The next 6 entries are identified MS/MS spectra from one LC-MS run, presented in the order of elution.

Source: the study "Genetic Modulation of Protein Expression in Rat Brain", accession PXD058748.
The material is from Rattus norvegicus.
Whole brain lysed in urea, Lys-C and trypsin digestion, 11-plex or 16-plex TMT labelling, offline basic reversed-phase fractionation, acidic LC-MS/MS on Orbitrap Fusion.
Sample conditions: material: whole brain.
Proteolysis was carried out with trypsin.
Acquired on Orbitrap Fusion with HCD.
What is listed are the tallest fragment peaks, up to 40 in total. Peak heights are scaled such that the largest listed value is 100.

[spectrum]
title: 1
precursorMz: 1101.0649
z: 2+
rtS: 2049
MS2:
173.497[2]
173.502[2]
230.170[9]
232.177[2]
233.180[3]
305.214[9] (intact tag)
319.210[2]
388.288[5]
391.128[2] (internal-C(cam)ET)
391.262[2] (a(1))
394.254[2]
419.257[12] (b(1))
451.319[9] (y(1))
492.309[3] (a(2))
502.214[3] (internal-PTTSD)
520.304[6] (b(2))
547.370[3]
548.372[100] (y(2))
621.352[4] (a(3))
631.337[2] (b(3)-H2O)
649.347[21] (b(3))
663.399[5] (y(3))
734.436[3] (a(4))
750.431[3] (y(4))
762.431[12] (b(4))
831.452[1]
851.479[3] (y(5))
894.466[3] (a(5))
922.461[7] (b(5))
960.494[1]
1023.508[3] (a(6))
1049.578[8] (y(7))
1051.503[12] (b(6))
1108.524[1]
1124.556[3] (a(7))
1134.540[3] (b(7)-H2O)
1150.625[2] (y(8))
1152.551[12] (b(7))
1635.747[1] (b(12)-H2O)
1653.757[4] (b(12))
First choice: (tmtpro)-NTELC(cam)ETPTTSDPK(tmtpro), 0.99
Precursor error: -1.2 ppm | Matched intensity: 89% | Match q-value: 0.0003

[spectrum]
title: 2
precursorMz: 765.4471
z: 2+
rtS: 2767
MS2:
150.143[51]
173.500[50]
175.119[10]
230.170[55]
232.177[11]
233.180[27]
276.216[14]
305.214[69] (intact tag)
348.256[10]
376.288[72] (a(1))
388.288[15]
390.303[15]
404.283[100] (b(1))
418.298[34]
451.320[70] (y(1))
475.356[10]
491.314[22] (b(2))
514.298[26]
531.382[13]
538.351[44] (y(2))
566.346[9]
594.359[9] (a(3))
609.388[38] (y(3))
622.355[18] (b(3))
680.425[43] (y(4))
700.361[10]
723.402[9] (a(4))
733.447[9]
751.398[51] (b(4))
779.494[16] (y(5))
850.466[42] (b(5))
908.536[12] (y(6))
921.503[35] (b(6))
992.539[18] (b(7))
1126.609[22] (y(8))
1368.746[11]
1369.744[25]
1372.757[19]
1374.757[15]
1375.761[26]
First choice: (tmtpro)-VSMEVAASK(tmtpro), 0.99
Precursor error: +1.1 ppm | Matched intensity: 60% | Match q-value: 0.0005

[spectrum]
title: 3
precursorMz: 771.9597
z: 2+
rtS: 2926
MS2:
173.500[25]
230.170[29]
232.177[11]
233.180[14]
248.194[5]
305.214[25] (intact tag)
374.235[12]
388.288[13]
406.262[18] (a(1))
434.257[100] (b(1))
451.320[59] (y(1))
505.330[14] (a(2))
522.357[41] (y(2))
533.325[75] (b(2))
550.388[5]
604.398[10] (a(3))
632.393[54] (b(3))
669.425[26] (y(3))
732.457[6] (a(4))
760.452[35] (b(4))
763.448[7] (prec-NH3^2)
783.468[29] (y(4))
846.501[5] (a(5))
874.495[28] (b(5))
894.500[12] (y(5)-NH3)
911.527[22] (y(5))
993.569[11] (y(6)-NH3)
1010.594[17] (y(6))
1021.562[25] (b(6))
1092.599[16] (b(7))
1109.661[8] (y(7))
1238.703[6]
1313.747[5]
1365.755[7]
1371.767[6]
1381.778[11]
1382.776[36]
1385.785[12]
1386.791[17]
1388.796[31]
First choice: (tmtpro)-EVVQNFAK(tmtpro), 0.99
Precursor error: -0.9 ppm | Matched intensity: 72% | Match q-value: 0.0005

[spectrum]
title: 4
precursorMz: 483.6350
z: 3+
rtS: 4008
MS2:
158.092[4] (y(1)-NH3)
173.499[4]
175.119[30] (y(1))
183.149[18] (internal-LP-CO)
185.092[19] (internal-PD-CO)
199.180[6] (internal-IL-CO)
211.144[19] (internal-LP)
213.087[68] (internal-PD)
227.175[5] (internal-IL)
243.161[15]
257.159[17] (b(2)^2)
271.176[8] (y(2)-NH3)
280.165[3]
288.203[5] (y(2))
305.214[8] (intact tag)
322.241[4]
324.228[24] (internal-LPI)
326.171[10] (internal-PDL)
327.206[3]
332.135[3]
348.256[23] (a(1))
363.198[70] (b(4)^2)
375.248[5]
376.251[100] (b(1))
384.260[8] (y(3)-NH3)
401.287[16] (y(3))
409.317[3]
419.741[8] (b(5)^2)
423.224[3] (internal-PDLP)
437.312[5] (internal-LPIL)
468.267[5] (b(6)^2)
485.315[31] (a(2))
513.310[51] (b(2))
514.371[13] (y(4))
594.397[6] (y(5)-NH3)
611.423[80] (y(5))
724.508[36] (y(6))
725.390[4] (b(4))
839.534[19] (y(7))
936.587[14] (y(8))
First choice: (tmtpro)-AHPDLPILIR, 0.99
Precursor error: -0.3 ppm | Matched intensity: 95% | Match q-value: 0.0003

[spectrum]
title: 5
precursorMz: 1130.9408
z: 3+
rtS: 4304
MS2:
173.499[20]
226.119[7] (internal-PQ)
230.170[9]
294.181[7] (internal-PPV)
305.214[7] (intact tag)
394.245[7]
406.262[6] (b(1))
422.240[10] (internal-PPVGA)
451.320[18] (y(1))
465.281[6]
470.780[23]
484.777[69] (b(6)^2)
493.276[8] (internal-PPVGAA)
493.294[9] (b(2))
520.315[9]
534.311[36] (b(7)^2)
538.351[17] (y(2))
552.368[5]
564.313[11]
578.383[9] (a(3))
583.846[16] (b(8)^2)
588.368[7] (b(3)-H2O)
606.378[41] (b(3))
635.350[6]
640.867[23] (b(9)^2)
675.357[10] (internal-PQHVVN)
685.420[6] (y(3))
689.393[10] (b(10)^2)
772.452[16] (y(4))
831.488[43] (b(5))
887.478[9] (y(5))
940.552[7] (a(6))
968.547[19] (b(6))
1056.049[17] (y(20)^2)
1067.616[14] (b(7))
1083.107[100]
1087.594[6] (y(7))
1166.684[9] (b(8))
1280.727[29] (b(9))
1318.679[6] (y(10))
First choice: (tmtpro)-TSLPQHVVNPPVGAAAAGTSGSSLDSFSK(tmtpro), 0.99
Precursor error: -2.1 ppm | Matched intensity: 72% | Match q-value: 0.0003

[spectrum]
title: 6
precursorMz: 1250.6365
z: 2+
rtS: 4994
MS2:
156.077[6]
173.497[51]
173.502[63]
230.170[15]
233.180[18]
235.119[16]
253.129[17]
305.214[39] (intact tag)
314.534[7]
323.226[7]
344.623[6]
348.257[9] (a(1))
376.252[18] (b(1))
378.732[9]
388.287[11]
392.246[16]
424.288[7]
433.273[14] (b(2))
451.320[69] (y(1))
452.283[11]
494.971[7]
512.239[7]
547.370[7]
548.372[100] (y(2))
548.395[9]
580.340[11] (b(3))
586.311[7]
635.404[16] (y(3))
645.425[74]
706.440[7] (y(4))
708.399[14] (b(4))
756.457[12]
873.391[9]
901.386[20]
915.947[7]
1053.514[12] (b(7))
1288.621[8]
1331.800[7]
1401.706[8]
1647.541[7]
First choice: (tmtpro)-AGFQTEDFSLYAC(cam)ASPK(tmtpro), 0.99
Precursor error: -0.7 ppm | Matched intensity: 41% | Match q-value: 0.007